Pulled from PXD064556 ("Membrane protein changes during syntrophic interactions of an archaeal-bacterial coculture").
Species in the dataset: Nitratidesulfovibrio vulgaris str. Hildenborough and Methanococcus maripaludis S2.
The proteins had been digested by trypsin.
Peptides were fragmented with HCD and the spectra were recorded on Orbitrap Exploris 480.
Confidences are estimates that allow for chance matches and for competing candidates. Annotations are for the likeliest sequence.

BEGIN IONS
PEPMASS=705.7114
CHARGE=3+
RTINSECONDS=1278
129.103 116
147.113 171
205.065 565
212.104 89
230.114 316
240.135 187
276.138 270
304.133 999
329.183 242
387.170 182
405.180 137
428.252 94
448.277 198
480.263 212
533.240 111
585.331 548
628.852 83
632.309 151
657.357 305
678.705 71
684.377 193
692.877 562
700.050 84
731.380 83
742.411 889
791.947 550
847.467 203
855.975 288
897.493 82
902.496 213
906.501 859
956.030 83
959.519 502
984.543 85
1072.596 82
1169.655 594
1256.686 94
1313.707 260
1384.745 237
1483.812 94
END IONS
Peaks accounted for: y1 +K (147.113) | y4 +TSI (448.277) | y8 (902.496) | y9 +G (959.519) | y9++ (480.263) | y10 +I (1072.596) | y11 +P (1169.655) | y11++ (585.331) | y12 +S (1256.686) | y12++ (628.852) | y13 +G (1313.707) | y13++ (657.357) | y14 +A (1384.745) | y14++ (692.877) | y15 +V (1483.812) | y15++ (742.411) | y16++ +V (791.947) | y17++ +Q (855.975) | y18++ +T (906.501) | y19++ +V (956.030) | y20++ +G (984.543) | b2 +M[+15.9949]G (205.065) | b3 +V (304.133) | b4 +T (405.180) | b5 +Q (533.240) | b6 +V (632.309) | b7 +V (731.380) | y1-H2O (129.103) | y17-NH3++ (847.467) | y18-H2O++ (897.493) | b3-CH4SO (240.135) | b4-H2O (387.170) | a3 (276.138) | prec-CH4SO+++ (684.377) | internal PN (212.104) | internal TQ (230.114) | internal VTQ (329.183) | internal VTQV (428.252)
Possible peptides:
1. M[+15.9949]GVTQVVAGSPIGPNKDTSIK	0.99
Mods: oxidation on M1
Molecular formula: C90H155N25O31S
Calculated monoisotopic mass: 2114.1042 Da
Mass error: +3.9 ppm
Bonds covered: 15 of 20
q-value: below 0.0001
Protein: 5,10-methylenetetrahydromethanopterin reductase (mer, Q6M159)
Organism: Methanococcus maripaludis
Residues the ladder does not order: P14-D17, T18-I20